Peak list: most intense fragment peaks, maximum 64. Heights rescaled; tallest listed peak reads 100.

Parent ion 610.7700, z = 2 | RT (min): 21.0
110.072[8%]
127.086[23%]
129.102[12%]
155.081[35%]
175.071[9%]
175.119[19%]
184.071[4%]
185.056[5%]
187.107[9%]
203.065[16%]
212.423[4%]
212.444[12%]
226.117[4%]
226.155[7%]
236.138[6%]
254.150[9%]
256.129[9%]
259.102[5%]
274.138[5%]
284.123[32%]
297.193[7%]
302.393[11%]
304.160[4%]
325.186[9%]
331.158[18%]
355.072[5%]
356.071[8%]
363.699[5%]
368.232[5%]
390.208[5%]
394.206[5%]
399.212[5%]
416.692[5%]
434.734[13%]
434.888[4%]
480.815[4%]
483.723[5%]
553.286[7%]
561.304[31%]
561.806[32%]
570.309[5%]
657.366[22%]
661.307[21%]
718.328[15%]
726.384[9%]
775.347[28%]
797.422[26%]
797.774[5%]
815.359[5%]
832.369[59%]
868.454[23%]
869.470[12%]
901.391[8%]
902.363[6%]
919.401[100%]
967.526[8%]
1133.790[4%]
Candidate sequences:
* DSVSGGGPC[+71.0371]TNR 70%
Fragment annotation: 127.086 internal GP-28, 155.081 internal GP, 175.071 a2, 175.119 y1, 185.056 b2-18, 187.107 internal SV, 203.065 b2, 259.102 internal SGGG, 274.138 a3, 284.123 b3-18, 331.158 internal SVSG, 390.208 y3, 416.692 y8^2, 661.307 y5, 718.328 y6, 775.347 y7, 832.369 y8, 901.391 y9-18, 919.401 y9

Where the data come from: The study's record names Mus musculus and Rattus norvegicus. Sample conditions: material: brain membrane fraction; treatment: none (input membranes); method: Q Exactive HF-X, HCD top25. For digestion, trypsin was used. For these spectra the fragmentation method was HCD.